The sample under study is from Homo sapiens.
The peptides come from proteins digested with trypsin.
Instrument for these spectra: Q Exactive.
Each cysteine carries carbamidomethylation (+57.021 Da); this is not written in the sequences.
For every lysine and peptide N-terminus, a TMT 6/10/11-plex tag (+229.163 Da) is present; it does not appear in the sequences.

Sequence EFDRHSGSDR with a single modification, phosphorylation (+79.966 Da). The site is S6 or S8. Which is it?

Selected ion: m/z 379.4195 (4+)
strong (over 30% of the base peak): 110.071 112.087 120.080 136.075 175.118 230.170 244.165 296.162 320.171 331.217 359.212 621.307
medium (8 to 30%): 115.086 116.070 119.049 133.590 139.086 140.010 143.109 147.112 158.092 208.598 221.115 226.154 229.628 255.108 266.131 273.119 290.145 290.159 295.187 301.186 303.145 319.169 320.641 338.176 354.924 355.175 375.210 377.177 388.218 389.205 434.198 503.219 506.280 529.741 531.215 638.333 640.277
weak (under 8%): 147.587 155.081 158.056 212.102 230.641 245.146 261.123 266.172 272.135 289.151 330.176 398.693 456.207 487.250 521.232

The site is S6, and the peptide is written EFDRHS[+79.9663]GSDR. Localization to S6 is in line with y3 at 377.177 and y4 at 434.198; localization to S8 is not.

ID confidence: 0.98
Peak identities: {"immonium H": 110.071, "immonium R-NH3": 112.087, "immonium F": 120.080, "y1-NH3": 158.092, "y1": 175.118, "y4-H2O^2": 208.598, "cleaved tag": 230.170, "y2-H2O": 272.135, "y2-NH3": 273.119, "y2": 290.145, "y6-H3PO4^2": 320.641, "a1": 331.217, "prec-H3PO4^4": 354.924, "prec-H3PO4^4 isotope": 355.175, "b1": 359.212, "y3": 377.177, "b4^2": 389.205, "y7-H3PO4^2": 398.693, "y4": 434.198, "y8-H3PO4^2": 456.207, "y5-H3PO4": 503.219, "b2": 506.280, "y9-H3PO4^2": 529.741, "b3": 621.307, "y6-H3PO4": 640.277}